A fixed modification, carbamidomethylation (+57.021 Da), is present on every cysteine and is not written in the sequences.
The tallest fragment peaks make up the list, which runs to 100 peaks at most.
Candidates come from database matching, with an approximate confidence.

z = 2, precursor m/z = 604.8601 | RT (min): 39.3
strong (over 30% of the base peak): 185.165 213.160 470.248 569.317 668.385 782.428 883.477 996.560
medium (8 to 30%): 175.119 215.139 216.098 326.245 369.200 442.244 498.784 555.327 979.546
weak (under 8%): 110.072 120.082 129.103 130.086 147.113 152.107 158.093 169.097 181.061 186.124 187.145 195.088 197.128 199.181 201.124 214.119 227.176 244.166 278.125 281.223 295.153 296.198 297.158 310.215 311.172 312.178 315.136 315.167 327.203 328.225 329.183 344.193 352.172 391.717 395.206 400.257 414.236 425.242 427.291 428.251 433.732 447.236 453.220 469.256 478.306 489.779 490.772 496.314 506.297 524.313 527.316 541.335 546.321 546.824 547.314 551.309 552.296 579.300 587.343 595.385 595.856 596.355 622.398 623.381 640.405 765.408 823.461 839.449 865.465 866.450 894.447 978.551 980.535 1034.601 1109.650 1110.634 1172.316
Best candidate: VLLTNVVTGHR
Posterior probability: 99%
Alternatives: n/a
Modified residues: none; Monoisotopic mass: 1207.7037 Da; Precursor mass error: +1.6 ppm; Matched intensity: 91%; Backbone bonds with an ion: 10 of 10; Order taken from the database: none
Identified fragments:
m/z 175.119: y1
m/z 312.178: y2
m/z 369.200: y3
m/z 470.248: y4
m/z 569.317: y5
m/z 668.385: y6
m/z 782.428: y7
m/z 391.717: y7 2+
m/z 883.477: y8
m/z 442.244: y8 2+
m/z 996.560: y9
m/z 498.784: y9 2+
m/z 1109.650: y10
m/z 555.327: y10 2+
m/z 213.160: b2
m/z 326.245: b3
m/z 427.291: b4
m/z 541.335: b5
m/z 640.405: b6
m/z 1034.601: b10
m/z 158.093: y1-NH3
m/z 295.153: y2-NH3
m/z 352.172: y3-NH3
m/z 453.220: y4-NH3
m/z 551.309: y5-H2O
m/z 552.296: y5-NH3
m/z 765.408: y7-NH3
m/z 865.465: y8-H2O
m/z 866.450: y8-NH3
m/z 433.732: y8-NH3 2+
m/z 978.551: y9-H2O
m/z 489.779: y9-H2O 2+
m/z 546.321: y10-H2O 2+
m/z 524.313: b5-NH3
m/z 622.398: b6-H2O
m/z 623.381: b6-NH3
m/z 185.165: a2
m/z 595.856: precursor-H2O 2+
m/z 186.124: NV-CO internal
m/z 187.145: LT-CO internal
m/z 195.088: GH internal
m/z 197.128: LT-H2O internal
m/z 199.181: LL-CO internal
m/z 201.124: VT internal
m/z 214.119: NV internal
m/z 215.139: LT internal
m/z 216.098: TN internal
m/z 227.176: LL internal
m/z 297.158: TNV-H2O internal
m/z 310.215: LLT-H2O internal
m/z 311.172: LTN-H2O internal
m/z 315.167: TNV internal
m/z 328.225: LLT internal
m/z 329.183: LTN internal
m/z 395.206: VTGH internal
m/z 414.236: TNVV internal
m/z 428.251: LTNV internal
m/z 110.072: immonium H
m/z 546.824: y10-H2O 2+ M+1

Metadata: Sample: Homo sapiens. Protein cleavage by trypsin. These are HCD spectra.